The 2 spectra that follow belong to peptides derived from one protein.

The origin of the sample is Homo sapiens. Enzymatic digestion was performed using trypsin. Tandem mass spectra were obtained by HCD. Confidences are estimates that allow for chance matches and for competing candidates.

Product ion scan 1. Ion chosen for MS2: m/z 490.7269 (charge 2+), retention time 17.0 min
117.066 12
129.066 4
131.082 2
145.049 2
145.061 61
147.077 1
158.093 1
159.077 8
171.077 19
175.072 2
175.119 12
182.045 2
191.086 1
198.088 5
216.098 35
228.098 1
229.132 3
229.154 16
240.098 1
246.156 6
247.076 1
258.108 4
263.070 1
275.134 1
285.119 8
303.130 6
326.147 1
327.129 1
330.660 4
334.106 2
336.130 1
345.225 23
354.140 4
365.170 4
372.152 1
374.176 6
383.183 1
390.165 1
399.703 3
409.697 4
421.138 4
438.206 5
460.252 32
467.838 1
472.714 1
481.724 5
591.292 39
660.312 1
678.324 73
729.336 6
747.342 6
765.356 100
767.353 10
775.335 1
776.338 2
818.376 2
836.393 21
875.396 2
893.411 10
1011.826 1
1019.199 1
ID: SGASSMDVAR
Certainty: high, 99%
Labelled peaks: y1 (175.119), y2 (246.156), y3 (345.225), y4 (460.252), y5 (591.292), y6 (678.324), y7 (765.356), y7^2 (383.183), y8 (836.393), y9 (893.411), b2 (145.061), b3 (216.098), b4 (303.130), b5 (390.165), y1-17 (158.093), y2-17 (229.132), y6-18 (660.312), y6-18^2 (330.660), y7-18 (747.342), y7-18^2 (374.176), y8-18 (818.376), y8-18^2 (409.697), y9-18^2 (438.206), b3-18 (198.088), b4-18 (285.119), b5-18 (372.152), a2 (117.066), a4 (275.134), precursor-18^2 (481.724), int(GA) (129.066), int(AS-28) (131.082), int(SS-28) (147.077), int(AS) (159.077), int(SS) (175.072), int(MD) (247.076), int(SMD) (334.106), int(SSMD) (421.138)

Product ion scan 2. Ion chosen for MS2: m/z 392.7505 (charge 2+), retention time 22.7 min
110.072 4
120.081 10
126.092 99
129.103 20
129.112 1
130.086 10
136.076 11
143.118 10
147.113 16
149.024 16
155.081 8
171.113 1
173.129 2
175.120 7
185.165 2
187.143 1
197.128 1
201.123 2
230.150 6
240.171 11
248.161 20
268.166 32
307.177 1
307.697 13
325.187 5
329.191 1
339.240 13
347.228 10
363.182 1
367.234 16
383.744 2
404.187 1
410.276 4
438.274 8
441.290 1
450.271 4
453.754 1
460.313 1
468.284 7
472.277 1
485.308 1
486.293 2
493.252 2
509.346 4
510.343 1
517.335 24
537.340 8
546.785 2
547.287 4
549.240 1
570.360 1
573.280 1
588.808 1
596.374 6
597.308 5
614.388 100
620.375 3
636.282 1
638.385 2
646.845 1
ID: (+42.01)-KPGLVTK
Certainty: high, 99%
Labelled peaks: y1 (147.113), y2 (248.161), y3 (347.228), y4 (460.313), y5 (517.335), y6 (614.388), y6^2 (307.697), b1 (171.113), b2 (268.166), b3 (325.187), b4 (438.274), b5 (537.340), b6 (638.385), y1-18 (129.103), y1-17 (130.086), y2-18 (230.150), y6-18 (596.374), b3-18 (307.177), b6-18 (620.375), a1 (143.118), a2 (240.171), a4 (410.276), a5 (509.346), precursor-18^2 (383.744), int(PG) (155.081), int(VT-28) (173.129), int(VT) (201.123), int(PGLV) (367.234), int(PGLVT) (468.284)

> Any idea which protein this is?
Mitochondrial 10-formyltetrahydrofolate dehydrogenase (ALDH1L2, Q3SY69).

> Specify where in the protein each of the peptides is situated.
KPGLVTK (289-295), SGASSMDVAR (371-380).

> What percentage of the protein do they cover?
The peptides include 17 of the 923 residues of the protein (2%).